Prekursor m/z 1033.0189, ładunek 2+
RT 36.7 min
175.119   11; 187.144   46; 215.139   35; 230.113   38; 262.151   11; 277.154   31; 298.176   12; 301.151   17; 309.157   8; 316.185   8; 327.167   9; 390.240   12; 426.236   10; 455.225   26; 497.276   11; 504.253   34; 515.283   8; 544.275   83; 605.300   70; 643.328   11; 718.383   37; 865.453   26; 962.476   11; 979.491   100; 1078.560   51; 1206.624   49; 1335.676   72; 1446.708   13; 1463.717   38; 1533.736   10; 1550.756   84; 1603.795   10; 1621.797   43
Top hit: TLTQASQEQVNFLTNQSR
ID confidence: 99%
Alternative assignments: none
Mods: none | Elemental formula: C86H141N27O32 | Precursor error: -0.2 ppm | Intensity explained: 83% | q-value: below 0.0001 | Organism: Myxococcus xanthus | Order not shown by the fragments: T1-L2, N15-Q16
Explained peaks:
175.119   11 = y1; 187.144   46 = a2; 215.139   35 = b2; 230.113   38 = internal TQ; 262.151   11 = y2; 277.154   31 = unassigned; 298.176   12 = b3-18; 301.151   17 = internal TQA; 309.157   8 = unassigned; 316.185   8 = b3; 327.167   9 = unassigned; 390.240   12 = unassigned; 426.236   10 = b4-18; 455.225   26 = unassigned; 497.276   11 = b5-18; 504.253   34 = y4; 515.283   8 = b5; 544.275   83 = unassigned; 605.300   70 = y5; 643.328   11 = unassigned; 718.383   37 = y6; 865.453   26 = y7; 962.476   11 = y8-17; 979.491   100 = y8; 1078.560   51 = y9; 1206.624   49 = y10; 1335.676   72 = y11; 1446.708   13 = y12-17; 1463.717   38 = y12; 1533.736   10 = y13-17; 1550.756   84 = y13; 1603.795   10 = y14-18; 1621.797   43 = y14

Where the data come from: The sample derives from Myxococcus xanthus DK 1622. The sample: strain: DK1622 derivative. Proteolysis: trypsin. The mass spectrometer was Q Exactive.